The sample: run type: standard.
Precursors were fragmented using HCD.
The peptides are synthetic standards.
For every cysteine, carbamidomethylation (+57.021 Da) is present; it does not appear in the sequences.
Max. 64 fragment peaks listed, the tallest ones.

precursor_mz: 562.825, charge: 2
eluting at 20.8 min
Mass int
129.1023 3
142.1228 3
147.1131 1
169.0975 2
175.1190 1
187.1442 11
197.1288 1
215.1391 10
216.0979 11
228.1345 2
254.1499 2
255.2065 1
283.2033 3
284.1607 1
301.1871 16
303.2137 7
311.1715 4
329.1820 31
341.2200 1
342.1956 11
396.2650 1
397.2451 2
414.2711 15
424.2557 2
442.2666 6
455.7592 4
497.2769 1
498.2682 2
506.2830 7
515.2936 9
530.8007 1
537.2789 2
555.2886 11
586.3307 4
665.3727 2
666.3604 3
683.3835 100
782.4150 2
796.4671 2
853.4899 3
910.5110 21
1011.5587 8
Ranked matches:
1. ITGGLPAPDRK | 0.99
Modified residues: none
Measured neutral mass: 1123.635 Da
Residues the ladder does not order: P8-D9
Ion assignments: 683.3835 is y6 | 329.1820 is b4 | 910.5110 is y9 | 301.1871 is a4 | 414.2711 is a5 | 342.1956 is y6^2+ | 187.1442 is a2 | 216.0979 is internal-TGG | 215.1391 is b2 | 515.2936 is y4 | 1011.5587 is y10 | 303.2137 is y2 | 506.2830 is y10^2+ | 442.2666 is b5 | 455.7592 is y9^2+ | 311.1715 is b4-H2O | 586.3307 is y5 | 129.1023 is y1-H2O | 666.3604 is y6-NH3 | 853.4899 is y8 | 796.4671 is y7 | 424.2557 is b5-H2O | 254.1499 is b3-H2O | 228.1345 is internal-GGL | 665.3727 is y6-H2O | 169.0975 is internal-PA | 537.2789 is internal-PAPDR | 498.2682 is y4-NH3 | 147.1131 is y1 | 197.1288 is b2-H2O